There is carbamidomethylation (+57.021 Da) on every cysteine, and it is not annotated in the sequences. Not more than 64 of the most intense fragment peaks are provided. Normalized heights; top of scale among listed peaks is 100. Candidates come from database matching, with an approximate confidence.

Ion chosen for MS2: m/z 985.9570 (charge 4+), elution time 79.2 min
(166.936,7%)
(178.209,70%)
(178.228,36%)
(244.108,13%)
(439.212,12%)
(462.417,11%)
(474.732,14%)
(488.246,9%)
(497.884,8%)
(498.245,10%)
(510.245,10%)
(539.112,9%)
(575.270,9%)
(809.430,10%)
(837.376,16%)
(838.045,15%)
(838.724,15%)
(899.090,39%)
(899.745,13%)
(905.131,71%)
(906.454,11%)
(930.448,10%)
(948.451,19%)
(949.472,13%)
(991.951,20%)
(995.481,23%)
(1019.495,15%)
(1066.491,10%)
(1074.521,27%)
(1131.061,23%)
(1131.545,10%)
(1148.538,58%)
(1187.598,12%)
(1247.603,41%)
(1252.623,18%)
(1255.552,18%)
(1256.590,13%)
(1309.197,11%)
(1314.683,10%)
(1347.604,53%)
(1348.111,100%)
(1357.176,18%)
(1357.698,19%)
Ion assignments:
m/z 439.212: b7 2+
m/z 474.732: b8 2+
m/z 488.246: y4
m/z 498.245: y8 2+
m/z 510.245: b9 2+
m/z 837.376: y21 3+
m/z 930.448: b8-H2O
m/z 948.451: b8
m/z 991.951: y16 2+
m/z 995.481: y8
m/z 1019.495: b9
m/z 1066.491: y9
m/z 1148.538: b10
m/z 1247.603: b11
m/z 1255.552: y21 2+
m/z 1347.604: y23 2+
m/z 1348.111: b24-NH3 2+
Best hit: RPFFEEAAAEVPSPDSEVSSYSSK[GG]YAPHSWPESR (90%)
Modifications: a diglycine remnant of ubiquitin on K24; Molecular formula: C175H250N46O59; Theoretical neutral mass: 3939.7976 Da; Explained intensity: 46%; Taxon: Homo sapiens; Neutral mass: 3939.799 Da

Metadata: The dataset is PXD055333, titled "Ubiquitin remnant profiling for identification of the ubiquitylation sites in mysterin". Origin (species): Homo sapiens. Sample details: strain: HEK293T; material: cells; genotype: mysterin ATPase mutant (K2426A/K2775A) overexpression; extract: K-ε-GG ubiquitin remnant peptide enrichment. Enzymatic digestion was performed using trypsin. Run on Orbitrap Fusion Lumos, fragmented with HCD.